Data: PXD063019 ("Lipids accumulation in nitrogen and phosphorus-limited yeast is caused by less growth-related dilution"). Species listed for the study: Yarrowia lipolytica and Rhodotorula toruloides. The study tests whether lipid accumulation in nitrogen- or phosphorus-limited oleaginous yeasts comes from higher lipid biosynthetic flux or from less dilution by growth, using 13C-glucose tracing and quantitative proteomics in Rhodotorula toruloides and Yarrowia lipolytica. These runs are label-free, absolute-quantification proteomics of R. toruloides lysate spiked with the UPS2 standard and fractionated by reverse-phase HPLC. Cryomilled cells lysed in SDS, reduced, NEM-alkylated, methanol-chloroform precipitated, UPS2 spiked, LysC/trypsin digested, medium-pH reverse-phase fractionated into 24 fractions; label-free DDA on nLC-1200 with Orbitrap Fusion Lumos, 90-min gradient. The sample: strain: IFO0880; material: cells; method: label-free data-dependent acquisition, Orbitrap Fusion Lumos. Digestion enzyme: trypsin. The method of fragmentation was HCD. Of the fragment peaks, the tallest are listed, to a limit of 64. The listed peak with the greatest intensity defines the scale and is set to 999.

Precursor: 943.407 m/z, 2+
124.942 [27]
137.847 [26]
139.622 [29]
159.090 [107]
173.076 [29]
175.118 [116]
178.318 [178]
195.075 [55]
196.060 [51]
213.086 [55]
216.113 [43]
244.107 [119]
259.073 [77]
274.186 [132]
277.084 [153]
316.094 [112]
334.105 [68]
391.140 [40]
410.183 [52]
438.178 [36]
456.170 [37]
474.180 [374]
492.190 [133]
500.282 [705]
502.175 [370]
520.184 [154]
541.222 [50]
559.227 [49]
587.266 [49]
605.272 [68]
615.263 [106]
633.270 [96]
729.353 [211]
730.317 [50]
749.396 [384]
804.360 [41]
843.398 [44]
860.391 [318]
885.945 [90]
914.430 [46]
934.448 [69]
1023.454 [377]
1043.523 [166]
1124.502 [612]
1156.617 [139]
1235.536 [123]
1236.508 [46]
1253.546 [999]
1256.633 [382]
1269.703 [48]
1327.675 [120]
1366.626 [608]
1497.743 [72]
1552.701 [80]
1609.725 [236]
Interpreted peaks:
y1+ +R 175.12
y2+ +V 274.19
y4+ +PE 500.28
y6+ +ND 729.35
y7+ +M 860.39
y8+ +Y 1023.45
y9+ +T 1124.50
y10+ +E 1253.55
y11+ +I 1366.63
y12+ +W 1552.70
y13+ +G 1609.73
b2+ +EM(ox) 277.08
b3+ +G 334.11
b4+ +W 520.18
b5+ +I 633.27
y10-H2O+ 1235.54
y10-NH3+ 1236.51
b2-CH4SO+ 213.09
b2-H2O+ 259.07
b3-H2O+ 316.09
b4-H2O+ 502.18
b5-H2O+ 615.26
a4+ 492.19
a5+ 605.27
internal-GW-CO 216.11
internal-GW 244.11
internal-M(ox)GW 391.14
internal-NDPE 456.17
immonium W 159.09
Best candidate: EM(ox)GWIETYMNDPEVR
Match confidence: confident
Could also be: nothing close
Formula: C81H120N20O28S2
Monoisotopic mass: 1884.8022 Da
Backbone bonds with an ion: 11 of 14
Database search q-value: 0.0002
Precursor neutral mass: 1884.799 Da
Order not fixed by the main ion series: E1-M2, N10-D11, P12-E13